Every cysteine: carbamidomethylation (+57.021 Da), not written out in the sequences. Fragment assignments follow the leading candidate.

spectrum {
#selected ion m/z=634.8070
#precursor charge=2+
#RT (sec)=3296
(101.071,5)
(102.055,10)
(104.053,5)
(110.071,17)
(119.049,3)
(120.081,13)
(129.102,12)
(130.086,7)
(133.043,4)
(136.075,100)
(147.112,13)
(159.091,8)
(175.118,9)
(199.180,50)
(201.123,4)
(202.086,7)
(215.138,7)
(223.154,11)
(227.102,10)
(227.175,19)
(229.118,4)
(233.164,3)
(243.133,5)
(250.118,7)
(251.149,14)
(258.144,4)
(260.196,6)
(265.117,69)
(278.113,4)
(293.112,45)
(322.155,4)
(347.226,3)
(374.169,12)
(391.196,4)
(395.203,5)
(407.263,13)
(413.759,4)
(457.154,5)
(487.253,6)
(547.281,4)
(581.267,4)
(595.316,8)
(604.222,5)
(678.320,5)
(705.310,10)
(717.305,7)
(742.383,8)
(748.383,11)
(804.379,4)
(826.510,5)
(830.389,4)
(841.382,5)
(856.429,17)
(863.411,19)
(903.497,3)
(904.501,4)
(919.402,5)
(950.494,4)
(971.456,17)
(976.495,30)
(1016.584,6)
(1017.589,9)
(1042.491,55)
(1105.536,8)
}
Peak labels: 147.112 [y1], 260.196 [y2], 407.263 [y3], 748.383 [y6], 863.411 [y7], 976.495 [y8], 1105.536 [y9], 293.112 [b2], 129.102 [y1-H2O], 130.086 [y1-NH3], 265.117 [a2], 201.123 [internal-ID-CO], 215.138 [internal-EI-CO], 227.102 [internal-PE], 229.118 [internal-ID], 243.133 [internal-EI], 374.169 [internal-PEF], 457.154 [internal-DDPE], 487.253 [internal-PEFL], 102.055 [imm E], 120.081 [imm F], 136.075 [imm Y]
Possible identities:
#1 YEIDDPEFLK, 99%
Modified residues: none
Calculated monoisotopic mass: 1267.5972 Da
Mass error: +1.7 ppm
Explained intensity: 52%
Backbone bonds with an ion: 7 of 9
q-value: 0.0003
Source protein: Steroid 21-hydroxylase (LOC116300467, A0A6P8IAL8)
Observed mass: 1267.599 Da
Stretches of unproven order: D5-E7

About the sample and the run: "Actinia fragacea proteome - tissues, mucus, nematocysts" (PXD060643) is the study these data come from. organism=Actinia fragacea. Sample details: material: nematocysts; extract: SDT buffer protein extract, trypsin digest. The proteins were cleaved with trypsin. Recorded on Q Exactive HF.